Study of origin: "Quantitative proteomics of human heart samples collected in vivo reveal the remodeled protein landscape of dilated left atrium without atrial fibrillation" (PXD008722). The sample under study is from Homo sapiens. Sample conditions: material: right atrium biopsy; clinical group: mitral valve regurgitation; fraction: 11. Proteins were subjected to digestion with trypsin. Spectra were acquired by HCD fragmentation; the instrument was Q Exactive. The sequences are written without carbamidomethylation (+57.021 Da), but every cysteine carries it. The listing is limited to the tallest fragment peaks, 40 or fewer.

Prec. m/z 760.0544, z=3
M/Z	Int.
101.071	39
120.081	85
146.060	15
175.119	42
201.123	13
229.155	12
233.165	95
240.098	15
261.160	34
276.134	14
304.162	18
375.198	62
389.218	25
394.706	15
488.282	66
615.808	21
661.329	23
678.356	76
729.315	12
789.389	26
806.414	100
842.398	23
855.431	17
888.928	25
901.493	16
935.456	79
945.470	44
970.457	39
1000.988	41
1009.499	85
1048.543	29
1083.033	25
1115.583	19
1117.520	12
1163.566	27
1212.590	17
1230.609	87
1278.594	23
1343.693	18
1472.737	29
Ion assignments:
* 175.119 = y1 +R
* 304.162 = y2 +E
* 375.198 = y3 +A
* 488.282 = y4 +I
* 678.356 = y5 +W[Trp->Kynurenin]
* 806.414 = y6 +Q
* 935.456 = y7 +E
* 1048.543 = y8 +L
* 1163.566 = y9 +D
* 1278.594 = y10 +D
* 888.928 = y14++
* 945.470 = y15++ +L
* 1009.499 = y16++ +Q
* 1083.033 = y17++ +F
* 261.160 = b2 +LF
* 389.218 = b3 +Q
* 901.493 = b7
* 1115.583 = b9 +VD
* 1230.609 = b10 +D
* 615.808 = b10++
* 1343.693 = b11 +L
* 1472.737 = b12 +E
* 661.329 = y5-NH3
* 789.389 = y6-NH3
* 394.706 = y6-H2O++
* 1000.988 = y16-NH3++
* 1212.590 = b10-H2O
* 233.165 = a2
* 276.134 = int(FQ)
* 101.071 = imm(Q)
* 120.081 = imm(F)
Suggested sequence: LFQLNREVDDLEQW[Trp->Kynurenin]IAER
ID confidence: 90%
Mass error: +1.1 ppm
Bonds covered: 15 of 17
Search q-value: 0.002
From protein: Spectrin beta chain, non-erythrocytic 1 (SPTBN1, Q01082)
Species: Homo sapiens
Measured neutral mass: 2277.141 Da